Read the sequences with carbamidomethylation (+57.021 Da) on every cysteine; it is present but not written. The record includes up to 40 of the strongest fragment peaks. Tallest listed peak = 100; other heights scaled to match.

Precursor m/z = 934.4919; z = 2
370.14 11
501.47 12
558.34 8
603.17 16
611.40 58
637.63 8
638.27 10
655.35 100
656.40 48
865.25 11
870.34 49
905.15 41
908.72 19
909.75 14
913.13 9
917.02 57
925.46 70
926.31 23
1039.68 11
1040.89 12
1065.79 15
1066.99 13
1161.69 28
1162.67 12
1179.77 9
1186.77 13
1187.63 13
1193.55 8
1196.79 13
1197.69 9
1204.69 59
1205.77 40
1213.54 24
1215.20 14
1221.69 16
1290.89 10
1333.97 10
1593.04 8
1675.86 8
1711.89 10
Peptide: EFIQEPAKNRPGPQTR (90%)
Modifications: none
Calculated monoisotopic mass: 1866.9700 Da
Protein: Protein arginine N-methyltransferase 5 (Prmt5, Q8CIG8)
Protein positions: 53-68
Organism: Mus musculus
Residues whose order the peaks leave open: F2-E5, P6-R10, G12-R16
Fragment annotation:
ion	m/z
y5	558.34
y11(2+)	611.40
y6-NH3	638.27
y6	655.35
y6 13C	656.40
y15(2+)	870.34
y11-NH3	1204.69
y11-NH3 13C	1205.77
b10	1213.54
y11	1221.69
b15-H2O	1675.86

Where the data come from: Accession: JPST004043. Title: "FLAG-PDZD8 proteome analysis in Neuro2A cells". The specimen is from Mus musculus. Sample details: strain: Neuro2A; material: anti-FLAG immunoprecipitate from whole cell extract; extract: anti-FLAG affinity purification, SDS-PAGE. The digest was prepared with trypsin. The measurements were made on LTQ Orbitrap. MS2 resolution: low (0.5 m/z tolerance).